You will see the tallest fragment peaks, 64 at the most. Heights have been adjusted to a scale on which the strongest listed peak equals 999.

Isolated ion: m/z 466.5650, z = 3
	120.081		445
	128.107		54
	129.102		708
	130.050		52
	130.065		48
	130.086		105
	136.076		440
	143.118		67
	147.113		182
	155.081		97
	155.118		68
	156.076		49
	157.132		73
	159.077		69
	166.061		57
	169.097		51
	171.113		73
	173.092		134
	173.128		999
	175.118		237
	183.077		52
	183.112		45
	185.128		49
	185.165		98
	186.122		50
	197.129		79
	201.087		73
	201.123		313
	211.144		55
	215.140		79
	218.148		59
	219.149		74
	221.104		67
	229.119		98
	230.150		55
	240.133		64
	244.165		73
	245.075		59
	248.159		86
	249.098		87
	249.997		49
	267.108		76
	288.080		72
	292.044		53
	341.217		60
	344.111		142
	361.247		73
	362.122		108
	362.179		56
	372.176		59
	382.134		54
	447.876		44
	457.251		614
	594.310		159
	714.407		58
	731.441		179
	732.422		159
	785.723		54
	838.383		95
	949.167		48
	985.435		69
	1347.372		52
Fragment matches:
y1 +R: 175.12
y4 +PNA: 457.25
y5 +H: 594.31
y6(2+) +E: 362.18
y7 +D: 838.38
y8 +F: 985.44
b2 +EA: 201.09
b2-18: 183.08
a2: 173.09
int(DEH): 382.13
imm(F): 120.08
Interpretation: EAIVFDEHPNAR
ID confidence: near certain
PTMs: none
Calculated mass: 1396.6735 Da
Precursor mass error: -0.3 ppm
Matched intensity: 25%
Cleavage: one end was not made by the enzyme

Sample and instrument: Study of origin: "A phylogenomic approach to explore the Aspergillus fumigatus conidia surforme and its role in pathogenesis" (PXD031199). Sample conditions: material: conidial surface peptides (trypsin shaving); medium: potato dextrose agar. The protease used was trypsin. MS/MS acquired on Q Exactive HF.